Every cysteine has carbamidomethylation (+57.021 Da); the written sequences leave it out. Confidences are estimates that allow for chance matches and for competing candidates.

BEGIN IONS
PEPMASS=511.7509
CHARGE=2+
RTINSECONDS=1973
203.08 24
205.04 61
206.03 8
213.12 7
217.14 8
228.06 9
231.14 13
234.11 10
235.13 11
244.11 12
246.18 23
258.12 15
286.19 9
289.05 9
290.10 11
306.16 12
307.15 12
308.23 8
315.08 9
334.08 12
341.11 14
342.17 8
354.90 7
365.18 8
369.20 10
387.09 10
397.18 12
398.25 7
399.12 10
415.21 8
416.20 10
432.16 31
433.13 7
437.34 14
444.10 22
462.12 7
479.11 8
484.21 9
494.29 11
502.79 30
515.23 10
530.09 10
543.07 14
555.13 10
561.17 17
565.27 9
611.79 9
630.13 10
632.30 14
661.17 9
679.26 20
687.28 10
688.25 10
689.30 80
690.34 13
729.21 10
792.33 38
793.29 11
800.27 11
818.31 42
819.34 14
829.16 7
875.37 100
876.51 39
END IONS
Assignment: FGEGAEWVK
Estimated confidence: 0.99
Next best: nothing close
Modifications: none | Molecular formula: C48H67N11O14 | Calculated monoisotopic mass: 1021.4869 Da | Backbone bonds with an ion: 7 of 8 | Protein: Dipicolinate synthase subunit B (dpaB, Q04810) | Order not fixed by the main ion series: V8-K9
Matched peaks: 205.04 -> b2+ | 246.18 -> y2+ | 306.16 -> a3+ | 334.08 -> b3+ | 415.21 -> y3-NH3+ | 432.16 -> y3+ | 433.13 -> y3+ iso1 | 444.10 -> b5-H2O+ | 462.12 -> b5+ | 502.79 -> precursor-H2O++ | 561.17 -> y4+ | 632.30 -> y5+ | 689.30 -> y6+ | 690.34 -> y6+ iso1 | 818.31 -> y7+ | 819.34 -> y7+ iso1 | 875.37 -> y8+ | 876.51 -> y8+ iso1

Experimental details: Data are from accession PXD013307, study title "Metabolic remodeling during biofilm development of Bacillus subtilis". The sample was taken from Bacillus subtilis subsp. subtilis NCIB 3610 = ATCC 6051 = DSM 10. Enzyme used for proteolysis: trypsin. The spectra were recorded with HCD fragmentation. The fragment scans are low resolution (about ±0.5 m/z).